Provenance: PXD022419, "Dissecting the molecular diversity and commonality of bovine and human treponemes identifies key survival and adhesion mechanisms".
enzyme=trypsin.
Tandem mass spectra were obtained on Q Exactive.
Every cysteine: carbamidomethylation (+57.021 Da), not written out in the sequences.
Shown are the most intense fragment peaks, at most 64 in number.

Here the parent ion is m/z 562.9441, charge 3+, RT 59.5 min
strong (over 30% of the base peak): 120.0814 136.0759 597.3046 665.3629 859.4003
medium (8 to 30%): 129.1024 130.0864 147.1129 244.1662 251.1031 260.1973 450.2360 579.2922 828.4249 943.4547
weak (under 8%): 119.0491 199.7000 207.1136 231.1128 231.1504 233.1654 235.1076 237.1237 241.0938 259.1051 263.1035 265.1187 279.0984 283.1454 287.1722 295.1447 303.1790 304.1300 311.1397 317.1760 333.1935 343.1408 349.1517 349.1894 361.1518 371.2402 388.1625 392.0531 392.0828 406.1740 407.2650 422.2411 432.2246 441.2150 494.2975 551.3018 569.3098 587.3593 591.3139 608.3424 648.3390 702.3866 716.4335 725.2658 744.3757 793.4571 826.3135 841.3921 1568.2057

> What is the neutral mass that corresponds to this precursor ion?
Evaluating 3 × (m/z − 1.00728) gives 1685.810 Da.

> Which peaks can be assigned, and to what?
120.0814 imm(F)
129.1024 y1-H2O+
130.0864 y1-NH3+
136.0759 imm(Y)
147.1129 y1+
207.1136 SF-CO internal
235.1076 SF internal
237.1237 TY-CO internal
241.0938 GNS-H2O internal
251.1031 DY-CO internal
259.1051 GNS internal
260.1973 y2+
263.1035 FD internal
265.1187 TY internal
279.0984 DY internal
283.1454 YF-CO internal
287.1722 b3+
295.1447 FF internal
311.1397 YF internal
349.1517 NSF internal
406.1740 GNSF internal
407.2650 y3+
422.2411 a4+
432.2246 b4-H2O+
450.2360 b4+
494.2975 y4+
569.3098 a5+
579.2922 b5-H2O+
591.3139 y5-NH3+
597.3046 b5+
608.3424 y5+
648.3390 y6-NH3+
665.3629 y6+
744.3757 b6+
828.4249 y7+
841.3921 b7-H2O+
859.4003 b7+
943.4547 y8+

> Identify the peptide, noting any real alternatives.
1. KGTYFFDYGNSFLK (confidence 99%)

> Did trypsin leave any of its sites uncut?
After K1; 1 in total.